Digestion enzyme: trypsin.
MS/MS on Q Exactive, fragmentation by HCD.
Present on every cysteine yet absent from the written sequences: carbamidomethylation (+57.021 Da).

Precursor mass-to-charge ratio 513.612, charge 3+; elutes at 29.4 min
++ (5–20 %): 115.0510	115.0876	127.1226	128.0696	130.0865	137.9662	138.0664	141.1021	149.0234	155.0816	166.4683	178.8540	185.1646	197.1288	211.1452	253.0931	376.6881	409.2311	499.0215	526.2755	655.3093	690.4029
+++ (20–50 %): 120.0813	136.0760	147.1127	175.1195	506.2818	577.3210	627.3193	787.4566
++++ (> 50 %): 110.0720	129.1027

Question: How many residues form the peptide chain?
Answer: The peptide is 14 residues long.

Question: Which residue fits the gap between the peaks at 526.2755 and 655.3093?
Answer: With a residue mass of 129.0426, glutamate (E) matches the gap of 129.0338.

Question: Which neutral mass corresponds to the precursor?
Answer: 1537.814 Da = 3 × (m/z − 1.00728).

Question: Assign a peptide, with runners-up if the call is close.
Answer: GRPSQEPPLAPPHR [confident, 99%]

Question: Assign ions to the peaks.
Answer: 110.07 immonium H | 175.12 y1 | 211.15 PL internal | 376.69 b7(2+) | 409.23 y3 | 506.28 y4 | 526.28 b5 | 577.32 y5 | 627.32 a6 | 655.31 b6 | 690.40 y6 | 787.46 y7

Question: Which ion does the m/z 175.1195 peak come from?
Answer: The ion y1 accounts for m/z 175.1195: the last residue (R), charge 1+.

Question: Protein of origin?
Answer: Lysine-specific demethylase 9 (RSBN1, Q5VWQ0), residues 101 to 114.

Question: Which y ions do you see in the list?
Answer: y1, y3, y4, y5, y6 and y7.

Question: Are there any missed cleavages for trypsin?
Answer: Zero.